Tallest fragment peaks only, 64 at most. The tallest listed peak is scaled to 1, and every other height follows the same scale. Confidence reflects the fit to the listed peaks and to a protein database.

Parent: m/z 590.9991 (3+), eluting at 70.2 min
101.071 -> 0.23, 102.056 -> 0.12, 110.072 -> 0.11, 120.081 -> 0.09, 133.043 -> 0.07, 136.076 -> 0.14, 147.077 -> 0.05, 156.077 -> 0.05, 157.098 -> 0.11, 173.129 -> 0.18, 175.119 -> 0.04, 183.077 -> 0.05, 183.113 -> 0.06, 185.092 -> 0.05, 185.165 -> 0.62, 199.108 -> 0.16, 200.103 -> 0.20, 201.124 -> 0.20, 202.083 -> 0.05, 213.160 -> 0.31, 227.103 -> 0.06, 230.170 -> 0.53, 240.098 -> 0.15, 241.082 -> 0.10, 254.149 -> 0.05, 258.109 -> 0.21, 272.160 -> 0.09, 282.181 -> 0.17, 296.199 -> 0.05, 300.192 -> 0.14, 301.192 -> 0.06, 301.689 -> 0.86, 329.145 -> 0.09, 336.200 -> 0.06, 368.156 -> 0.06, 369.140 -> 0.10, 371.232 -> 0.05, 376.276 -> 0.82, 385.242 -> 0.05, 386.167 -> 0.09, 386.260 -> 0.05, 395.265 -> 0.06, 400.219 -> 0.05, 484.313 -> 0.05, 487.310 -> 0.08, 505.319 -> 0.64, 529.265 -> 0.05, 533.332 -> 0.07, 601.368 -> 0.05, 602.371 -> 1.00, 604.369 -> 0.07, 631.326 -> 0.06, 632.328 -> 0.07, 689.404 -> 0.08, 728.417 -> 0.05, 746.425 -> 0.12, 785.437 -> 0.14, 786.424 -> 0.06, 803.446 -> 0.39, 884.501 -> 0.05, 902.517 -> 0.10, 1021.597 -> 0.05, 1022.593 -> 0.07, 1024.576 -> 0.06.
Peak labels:
Imm-Q	101.071
Imm-E	102.056
internal-VG	157.098
internal-LS-CO	173.129
internal-LS-H2O	183.113
internal-SP	185.092
a2	185.165
internal-PE-CO	199.108
internal-AQ	200.103
internal-LS	201.124
internal-GGS	202.083
b2	213.160
internal-PE	227.103
tag ion	230.170
internal-QE-H2O	240.098
internal-SLA-H2O	254.149
internal-QE	258.109
internal-SLA	272.160
b3-H2O	282.181
b3	300.192
y3^2	301.689
internal-AQE	329.145
y4-H2O^2	336.200
internal-QEQ-H2O	368.156
y1	376.276
internal-LSLA	385.242
internal-QEQ	386.167
b4-H2O	395.265
internal-SLAQ	400.219
b5	484.313
y2-H2O	487.310
y2	505.319
y3	602.371
y4	689.404
y5-H2O	728.417
y5	746.425
y6-H2O	785.437
y6-NH3	786.424
y6	803.446
y7-H2O	884.501
y7	902.517
Best match: VLSLAQEQVGGSPEK(+229.16) (confidence 0.99)
PTMs: a TMT 6/10/11-plex tag on K15
Chemical formula: C74[13C]4H132N19[15N]O26
Monoisotopic mass: 1769.9726 Da
Error: +1.6 ppm
Share of listed intensity explained: 85%
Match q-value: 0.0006
Order taken from the database: V1-L2, L4-A5, Q6-Q8

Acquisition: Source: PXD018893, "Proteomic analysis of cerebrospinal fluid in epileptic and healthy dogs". Species of origin: Canis lupus familiaris. Experimental condition: material: cerebrospinal fluid. Protease used: trypsin. Instrument used: Q Exactive Plus.